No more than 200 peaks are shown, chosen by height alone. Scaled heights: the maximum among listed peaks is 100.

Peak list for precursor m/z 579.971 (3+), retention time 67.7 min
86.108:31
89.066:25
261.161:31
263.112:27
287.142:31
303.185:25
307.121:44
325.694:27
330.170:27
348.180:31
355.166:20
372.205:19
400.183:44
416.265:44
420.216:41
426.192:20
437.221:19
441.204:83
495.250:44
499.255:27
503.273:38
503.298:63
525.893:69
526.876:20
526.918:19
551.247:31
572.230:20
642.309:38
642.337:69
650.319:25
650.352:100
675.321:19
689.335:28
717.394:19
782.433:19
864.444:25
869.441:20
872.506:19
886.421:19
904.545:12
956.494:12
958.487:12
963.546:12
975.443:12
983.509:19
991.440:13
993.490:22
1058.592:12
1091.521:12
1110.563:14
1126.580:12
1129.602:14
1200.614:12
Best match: DGNLVIGLSNIFFSNK (prob. 99%)
Formula: C79H124N20O24; Calculated mass: 1736.9097 Da; Bonds covered: 10 of 15
Peak annotations: y2 = 261.161; y3-H2O = 330.170; y3 = 348.180; b4 = 400.183; y4 = 495.250; b5 = 499.255; y5 = 642.337; b8 = 782.433; y7 = 869.441; y8 = 956.494; b10 = 983.509; y10 = 1126.580

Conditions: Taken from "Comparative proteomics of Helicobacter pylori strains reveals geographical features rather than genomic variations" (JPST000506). Sample conditions: organism: Helicobacter pylori. Digestion was done with trypsin.